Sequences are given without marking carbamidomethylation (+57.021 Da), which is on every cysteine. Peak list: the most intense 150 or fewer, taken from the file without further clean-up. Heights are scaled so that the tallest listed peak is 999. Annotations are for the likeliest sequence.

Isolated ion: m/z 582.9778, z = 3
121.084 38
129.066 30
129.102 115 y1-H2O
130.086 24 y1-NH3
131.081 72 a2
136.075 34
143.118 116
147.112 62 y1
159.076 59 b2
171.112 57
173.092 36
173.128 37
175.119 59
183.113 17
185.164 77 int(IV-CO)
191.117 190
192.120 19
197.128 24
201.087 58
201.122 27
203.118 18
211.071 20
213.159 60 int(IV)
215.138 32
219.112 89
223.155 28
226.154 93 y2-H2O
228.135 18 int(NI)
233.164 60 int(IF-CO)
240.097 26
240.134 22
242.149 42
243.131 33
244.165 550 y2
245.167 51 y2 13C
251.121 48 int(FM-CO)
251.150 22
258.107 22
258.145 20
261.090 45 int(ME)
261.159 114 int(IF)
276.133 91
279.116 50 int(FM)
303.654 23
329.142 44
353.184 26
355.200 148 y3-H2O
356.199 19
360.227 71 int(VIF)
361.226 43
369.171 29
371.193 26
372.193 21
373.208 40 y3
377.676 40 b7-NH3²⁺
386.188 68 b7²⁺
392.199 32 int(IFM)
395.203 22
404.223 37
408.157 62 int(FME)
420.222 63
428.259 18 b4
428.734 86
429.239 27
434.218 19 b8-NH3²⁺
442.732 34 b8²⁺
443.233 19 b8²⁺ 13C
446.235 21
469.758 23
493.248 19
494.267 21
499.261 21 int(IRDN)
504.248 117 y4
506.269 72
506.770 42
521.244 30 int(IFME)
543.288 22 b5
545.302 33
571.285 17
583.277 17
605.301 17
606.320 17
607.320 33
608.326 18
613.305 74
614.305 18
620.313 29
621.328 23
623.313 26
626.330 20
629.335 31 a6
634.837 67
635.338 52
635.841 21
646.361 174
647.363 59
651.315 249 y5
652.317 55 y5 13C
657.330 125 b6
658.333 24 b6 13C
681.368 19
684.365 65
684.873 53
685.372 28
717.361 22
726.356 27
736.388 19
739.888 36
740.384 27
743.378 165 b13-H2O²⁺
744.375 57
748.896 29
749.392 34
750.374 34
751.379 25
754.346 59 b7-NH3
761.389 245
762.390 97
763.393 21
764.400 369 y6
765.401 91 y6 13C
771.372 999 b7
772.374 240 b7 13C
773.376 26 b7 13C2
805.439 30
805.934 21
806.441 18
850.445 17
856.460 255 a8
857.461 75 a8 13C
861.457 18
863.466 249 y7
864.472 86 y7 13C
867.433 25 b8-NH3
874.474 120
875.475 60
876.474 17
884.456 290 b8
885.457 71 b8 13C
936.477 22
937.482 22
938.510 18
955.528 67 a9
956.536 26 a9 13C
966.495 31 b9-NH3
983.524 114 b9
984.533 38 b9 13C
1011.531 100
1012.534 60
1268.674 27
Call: SAIRDNNIVIFMEPK
Conf.: almost certain
Modifications: none | Molecular formula: C77H127N21O23S | Theoretical neutral mass: 1745.9134 Da | Intensity explained: 60% | Bond coverage: 12 of 14 | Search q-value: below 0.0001 | From protein: Alpha-ketoacid dehydrogenase subunit beta (IGS65_008295, A0AAX1K1N5) | Protein positions: 163-177 | Precursor neutral mass: 1745.912 Da

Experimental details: Species: Streptococcus mutans serotype C. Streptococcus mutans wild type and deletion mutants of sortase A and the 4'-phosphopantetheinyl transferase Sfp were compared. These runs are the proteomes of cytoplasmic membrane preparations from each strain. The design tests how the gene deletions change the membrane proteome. Sample details: material: cytoplasmic membrane; medium: Terleckyj defined medium; genotype: wild type. The protein sample was treated with trypsin for digestion. The instrument was Q Exactive HF.